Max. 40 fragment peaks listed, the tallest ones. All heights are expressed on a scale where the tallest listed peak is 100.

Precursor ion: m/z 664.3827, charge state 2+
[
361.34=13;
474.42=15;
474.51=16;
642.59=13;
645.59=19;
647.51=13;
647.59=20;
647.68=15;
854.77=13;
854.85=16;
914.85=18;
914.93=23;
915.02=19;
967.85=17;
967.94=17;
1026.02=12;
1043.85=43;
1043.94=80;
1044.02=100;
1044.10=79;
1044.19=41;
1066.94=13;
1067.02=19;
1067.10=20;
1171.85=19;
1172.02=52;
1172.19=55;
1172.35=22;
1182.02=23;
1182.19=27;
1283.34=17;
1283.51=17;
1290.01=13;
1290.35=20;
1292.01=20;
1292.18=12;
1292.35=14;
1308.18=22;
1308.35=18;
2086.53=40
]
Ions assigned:
mz,ion
361.34,y3
474.51,y4
914.93,y8
1044.02,y9
1172.02,y10
642.59,b5
854.85,b7
967.94,b8
1067.10,b9
1182.02,b10
1026.02,y9-H2O
Plausible peptides:
- (cam)-VKENNLVIVDK (30%)

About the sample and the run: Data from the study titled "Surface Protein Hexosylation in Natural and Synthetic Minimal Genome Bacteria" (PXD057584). Species in the dataset: Mycoplasmoides genitalium G37 and Mycoplasma mycoides subsp. capri str. GM12. The sample: strain: JCVI-Syn3A; material: membrane-enriched cell fraction; genotype: synthetic minimal genome; medium: SP4 medium with 3 mg/mL maltose; time: stationary phase; extract: trypsin/Lys-C digest, C18 cleanup. The protease here was trypsin. Acquired on LTQ Orbitrap Velos Pro. Fragments were measured at unit resolution, so match them within 0.5 m/z.